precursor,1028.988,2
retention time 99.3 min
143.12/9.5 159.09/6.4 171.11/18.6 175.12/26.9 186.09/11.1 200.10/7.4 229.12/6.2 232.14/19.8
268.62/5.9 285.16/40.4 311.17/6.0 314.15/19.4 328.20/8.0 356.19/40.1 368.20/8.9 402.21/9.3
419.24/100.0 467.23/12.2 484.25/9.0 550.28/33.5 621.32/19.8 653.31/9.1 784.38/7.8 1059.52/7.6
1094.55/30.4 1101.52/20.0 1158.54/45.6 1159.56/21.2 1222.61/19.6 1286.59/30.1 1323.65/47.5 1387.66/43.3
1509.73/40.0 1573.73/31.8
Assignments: 175.12 y1 +R, 419.24 y3 +PF, 550.28 y4 +M, 621.32 y5 +A, 784.38 y6 +Y, 1101.52 y9 +GLM(+15.99), 1158.54 y10 +G, 1286.59 y11 +Q, 1387.66 y12 +T, 1573.73 y13 +W, 171.11 b2 +GL, 285.16 b3 +N, 356.19 b4 +A, 484.25 b5 +Q, 402.21 y3-NH3, 1094.55 y10-CH4SO, 1222.61 y11-CH4SO, 1323.65 y12-CH4SO, 1509.73 y13-CH4SO, 467.23 b5-NH3, 653.31 b6-NH3, 143.12 a2, 328.20 a4, 186.09 internal-NA, 200.10 internal-AQ, 314.15 internal-NAQ, 159.09 W immonium
Call: GLNAQWTQGGLM(+15.99)YAMPFR
Confidence: very strong
Could also be: nothing close
Chemical formula: C92H137N25O25S2 | Backbone bonds with an ion: 13 of 17 | Precursor neutral mass: 2055.961 Da

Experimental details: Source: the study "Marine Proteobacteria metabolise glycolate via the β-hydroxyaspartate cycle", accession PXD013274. Species: Paracoccus denitrificans PD1222. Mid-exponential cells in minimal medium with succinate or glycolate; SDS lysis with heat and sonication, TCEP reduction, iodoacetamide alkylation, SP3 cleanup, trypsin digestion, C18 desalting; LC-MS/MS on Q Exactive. The sample: strain: PD1222; material: cells; time: mid-exponential phase; extract: SDS lysate, tryptic peptides (SP3). Peptides were generated by digestion with trypsin. Instrument of acquisition: Q Exactive.